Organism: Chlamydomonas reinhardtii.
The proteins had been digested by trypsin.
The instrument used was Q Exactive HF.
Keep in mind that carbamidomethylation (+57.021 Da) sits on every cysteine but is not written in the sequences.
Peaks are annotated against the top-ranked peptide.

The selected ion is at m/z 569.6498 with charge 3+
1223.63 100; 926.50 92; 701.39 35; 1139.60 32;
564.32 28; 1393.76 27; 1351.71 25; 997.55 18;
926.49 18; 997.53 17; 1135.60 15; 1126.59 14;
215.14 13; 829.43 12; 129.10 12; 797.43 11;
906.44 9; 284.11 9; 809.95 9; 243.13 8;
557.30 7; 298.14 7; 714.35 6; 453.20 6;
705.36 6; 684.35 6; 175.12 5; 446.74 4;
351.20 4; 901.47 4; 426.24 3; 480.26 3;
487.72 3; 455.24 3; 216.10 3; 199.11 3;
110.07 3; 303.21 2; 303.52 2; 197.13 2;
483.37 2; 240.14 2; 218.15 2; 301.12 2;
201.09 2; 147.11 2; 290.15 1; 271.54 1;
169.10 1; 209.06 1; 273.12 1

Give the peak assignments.
175.12 = y1 +R, 303.21 = y2 +K, 564.32 = y4 +NF, 701.39 = y5 +H, 351.20 = y5^2, 926.50 = y7 +PQ, 997.53 = y8 +A, 1223.63 = y10 +PE, 1351.71 = y11 +K, 243.13 = b2 +EI, 684.35 = y5-17, 455.24 = y7-17^2, 215.14 = a2, 169.10 = int AP, 201.09 = int EA, 298.14 = int PEA, 426.24 = int KPEA, 110.07 = imm. H

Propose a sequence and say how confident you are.
EIIKPEAPQHNFKR
Probability correct: 0.99